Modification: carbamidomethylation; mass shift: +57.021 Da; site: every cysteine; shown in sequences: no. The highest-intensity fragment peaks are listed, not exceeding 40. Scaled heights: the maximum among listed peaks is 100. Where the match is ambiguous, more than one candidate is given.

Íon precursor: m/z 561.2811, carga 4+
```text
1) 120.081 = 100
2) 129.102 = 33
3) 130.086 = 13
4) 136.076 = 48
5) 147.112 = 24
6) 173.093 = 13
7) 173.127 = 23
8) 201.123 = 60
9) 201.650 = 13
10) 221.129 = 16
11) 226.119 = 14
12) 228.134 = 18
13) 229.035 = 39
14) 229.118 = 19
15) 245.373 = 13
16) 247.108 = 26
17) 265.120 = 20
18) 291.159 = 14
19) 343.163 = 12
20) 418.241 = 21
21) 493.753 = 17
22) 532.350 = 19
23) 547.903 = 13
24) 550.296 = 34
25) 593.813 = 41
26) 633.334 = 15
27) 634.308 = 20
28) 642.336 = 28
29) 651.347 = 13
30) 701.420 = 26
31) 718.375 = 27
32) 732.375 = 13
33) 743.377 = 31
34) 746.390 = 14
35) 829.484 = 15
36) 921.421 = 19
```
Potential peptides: {"DILHATFEESLDKTSHSVGR": "99%"}
Mods: none
Bond coverage: 10 of 19
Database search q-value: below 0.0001
Protein: General transcription factor 3C polypeptide 1 (GTF3C1, Q12789)
Protein's organism: Homo sapiens
Neutral mass: 2241.095 Da
Order not shown by the fragments: D1-I2, H4-A5, F7-E9, S10-L11, S15-H16, S17-R20
Fragment ions: 418.241 -> y4 | 642.336 -> y6 | 743.377 -> y7 | 291.159 -> y8+++ | 493.753 -> y9++ | 593.813 -> y11++ | 634.308 -> y17+++ | 229.118 -> b2 | 550.296 -> b5 | 651.347 -> b6 | 633.334 -> b6-H2O | 201.123 -> a2 | 173.093 -> internal-AT | 120.081 -> F immonium

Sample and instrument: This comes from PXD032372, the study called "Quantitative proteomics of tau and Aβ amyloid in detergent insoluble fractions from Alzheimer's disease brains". Sample organism: Homo sapiens. Sample conditions: material: frontal cortex; clinical group: Alzheimer's disease. Digestion enzyme: trypsin. Recorded with HCD fragmentation (instrument: Orbitrap Eclipse).